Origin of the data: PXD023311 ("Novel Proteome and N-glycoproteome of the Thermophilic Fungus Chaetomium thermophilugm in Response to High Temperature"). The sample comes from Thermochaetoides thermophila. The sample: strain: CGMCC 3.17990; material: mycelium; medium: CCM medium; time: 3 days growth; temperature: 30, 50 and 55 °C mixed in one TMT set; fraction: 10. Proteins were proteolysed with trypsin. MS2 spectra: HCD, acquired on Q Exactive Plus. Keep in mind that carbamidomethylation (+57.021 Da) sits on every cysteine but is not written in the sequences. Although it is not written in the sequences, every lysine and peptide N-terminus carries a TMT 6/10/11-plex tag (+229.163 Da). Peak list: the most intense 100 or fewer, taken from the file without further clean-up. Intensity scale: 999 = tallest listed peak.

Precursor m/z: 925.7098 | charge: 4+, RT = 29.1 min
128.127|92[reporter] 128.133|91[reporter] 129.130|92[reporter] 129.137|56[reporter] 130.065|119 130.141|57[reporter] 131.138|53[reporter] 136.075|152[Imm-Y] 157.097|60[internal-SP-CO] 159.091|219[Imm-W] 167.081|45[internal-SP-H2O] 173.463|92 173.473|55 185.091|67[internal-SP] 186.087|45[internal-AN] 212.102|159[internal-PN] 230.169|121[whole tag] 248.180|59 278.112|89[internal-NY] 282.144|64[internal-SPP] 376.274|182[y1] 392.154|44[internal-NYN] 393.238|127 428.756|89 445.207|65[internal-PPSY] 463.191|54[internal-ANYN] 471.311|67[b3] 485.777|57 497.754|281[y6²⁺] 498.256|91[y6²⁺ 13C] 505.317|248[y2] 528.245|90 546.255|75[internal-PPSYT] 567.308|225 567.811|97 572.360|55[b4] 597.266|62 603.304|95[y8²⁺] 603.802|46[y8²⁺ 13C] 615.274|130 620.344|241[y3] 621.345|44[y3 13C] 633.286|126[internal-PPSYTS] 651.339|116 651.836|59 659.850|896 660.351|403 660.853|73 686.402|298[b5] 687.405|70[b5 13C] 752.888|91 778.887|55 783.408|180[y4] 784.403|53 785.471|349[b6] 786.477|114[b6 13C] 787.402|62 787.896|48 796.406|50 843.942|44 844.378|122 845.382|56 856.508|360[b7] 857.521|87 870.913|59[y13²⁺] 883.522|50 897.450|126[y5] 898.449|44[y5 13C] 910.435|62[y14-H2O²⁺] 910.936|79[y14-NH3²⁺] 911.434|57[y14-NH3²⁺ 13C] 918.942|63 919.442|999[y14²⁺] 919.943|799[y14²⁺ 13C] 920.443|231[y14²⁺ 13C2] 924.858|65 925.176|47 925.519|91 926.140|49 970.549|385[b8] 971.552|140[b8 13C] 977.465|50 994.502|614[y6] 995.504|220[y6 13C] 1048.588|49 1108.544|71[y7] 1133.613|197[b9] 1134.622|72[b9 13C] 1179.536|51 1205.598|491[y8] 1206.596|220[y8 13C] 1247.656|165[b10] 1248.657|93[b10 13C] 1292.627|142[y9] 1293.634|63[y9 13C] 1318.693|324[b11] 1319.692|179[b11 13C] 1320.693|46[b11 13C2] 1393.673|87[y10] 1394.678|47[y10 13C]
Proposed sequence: GLATNVANYNAWSIASPPSYTSPNPNYDEK - secure
Mods: only the fixed ones
Precursor mass error: -4.3 ppm
Intensity explained: 73%
From protein: Glucanase (CTHT_0050750, G0SD43)
Position in protein: 329-358
Measured neutral mass: 3698.810 Da
Stretches of unproven order: G1-A3, W12-S16, P18-Y20